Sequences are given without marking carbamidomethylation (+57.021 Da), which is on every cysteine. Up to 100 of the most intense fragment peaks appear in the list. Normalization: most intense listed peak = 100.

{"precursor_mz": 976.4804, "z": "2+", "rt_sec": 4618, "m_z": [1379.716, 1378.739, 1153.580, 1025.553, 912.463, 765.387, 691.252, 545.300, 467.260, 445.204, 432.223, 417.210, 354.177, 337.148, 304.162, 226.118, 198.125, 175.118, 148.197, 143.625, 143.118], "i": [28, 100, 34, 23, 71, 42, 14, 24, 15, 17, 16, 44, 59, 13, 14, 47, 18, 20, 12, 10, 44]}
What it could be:
* (pyro)-QYGIEPQQLFGYLQER, near certain, 99%
Organism: Mycobacterium tuberculosis; Observed mass: 1950.946 Da
Interpreted peaks:
mz,ion
1378.739,y11+
912.463,y7+
354.177,internal PQQ
226.118,internal PQ
417.210,a4+
765.387,y6+
1153.580,y9+
545.300,y4+
1025.553,y8+
175.118,y1+
198.125,internal PQ-CO
445.204,b4+
432.223,y3+
467.260,internal PQQL
304.162,y2+

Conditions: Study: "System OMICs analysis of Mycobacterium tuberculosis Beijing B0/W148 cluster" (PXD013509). Species: Mycobacterium tuberculosis. Proteins were subjected to digestion with trypsin. The experiment used Q Exactive as its mass spectrometer.